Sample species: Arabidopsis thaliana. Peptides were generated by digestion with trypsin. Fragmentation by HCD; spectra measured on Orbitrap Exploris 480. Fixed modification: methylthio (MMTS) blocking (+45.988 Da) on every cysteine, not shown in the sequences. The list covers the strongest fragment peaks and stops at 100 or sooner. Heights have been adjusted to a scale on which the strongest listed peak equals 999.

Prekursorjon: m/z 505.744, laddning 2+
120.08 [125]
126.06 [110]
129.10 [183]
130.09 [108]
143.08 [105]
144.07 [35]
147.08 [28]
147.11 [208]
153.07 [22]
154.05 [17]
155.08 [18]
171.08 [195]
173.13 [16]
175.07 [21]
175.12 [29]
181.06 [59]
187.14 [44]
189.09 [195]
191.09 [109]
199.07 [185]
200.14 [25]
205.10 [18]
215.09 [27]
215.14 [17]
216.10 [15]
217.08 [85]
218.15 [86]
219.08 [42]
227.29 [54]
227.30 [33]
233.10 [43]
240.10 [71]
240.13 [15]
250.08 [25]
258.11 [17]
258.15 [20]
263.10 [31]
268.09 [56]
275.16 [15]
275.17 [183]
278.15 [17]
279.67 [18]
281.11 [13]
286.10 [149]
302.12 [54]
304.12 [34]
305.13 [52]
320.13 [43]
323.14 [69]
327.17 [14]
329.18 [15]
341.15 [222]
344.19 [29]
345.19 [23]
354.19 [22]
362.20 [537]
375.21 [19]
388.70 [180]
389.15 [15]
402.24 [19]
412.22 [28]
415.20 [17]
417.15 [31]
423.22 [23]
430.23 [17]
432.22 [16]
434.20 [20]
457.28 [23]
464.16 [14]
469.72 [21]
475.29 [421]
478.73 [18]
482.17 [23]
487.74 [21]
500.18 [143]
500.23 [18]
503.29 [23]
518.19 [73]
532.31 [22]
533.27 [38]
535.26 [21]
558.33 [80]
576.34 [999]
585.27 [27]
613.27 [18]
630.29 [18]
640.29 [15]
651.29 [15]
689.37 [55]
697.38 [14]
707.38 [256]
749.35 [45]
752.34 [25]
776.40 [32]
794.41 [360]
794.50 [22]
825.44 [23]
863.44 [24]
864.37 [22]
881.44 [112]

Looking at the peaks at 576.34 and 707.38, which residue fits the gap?
They sit 131.04 apart, and that matches methionine (M) (residue mass 131.04).

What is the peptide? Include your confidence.
ESSMTLSGAK (0.99)

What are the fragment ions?
129.10 is y1-H2O, 130.09 is y1-NH3, 147.08 is internal SS-CO, 147.11 is y1, 175.07 is internal SS, 187.14 is internal TL-CO, 189.09 is a2, 191.09 is internal SM-CO, 199.07 is b2-H2O, 200.14 is y2-H2O, 205.10 is internal MT-CO, 215.09 is internal MT-H2O, 215.14 is internal TL, 216.10 is internal SGA, 217.08 is b2, 218.15 is y2, 219.08 is internal SM, 233.10 is internal MT, 258.15 is y3-NH3, 275.17 is y3, 279.67 is y6-H2O 2+, 286.10 is b3-H2O, 302.12 is internal SMT-H2O, 304.12 is b3, 320.13 is internal SMT, 329.18 is internal LSGA, 344.19 is y4-H2O, 345.19 is y7-H2O 2+, 354.19 is y7 2+, 362.20 is y4, 388.70 is y8-H2O 2+, 417.15 is b4-H2O, 432.22 is y9-H2O 2+, 457.28 is y5-H2O, 475.29 is y5, 518.19 is b5-H2O, 558.33 is y6-H2O, 576.34 is y6, 689.37 is y7-H2O, 707.38 is y7, 776.40 is y8-H2O, 794.41 is y8, 863.44 is y9-H2O, 881.44 is y9

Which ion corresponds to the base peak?
m/z 576.34 corresponds to y6, i.e. the last 6 residues (TLSGAK), charge 1+.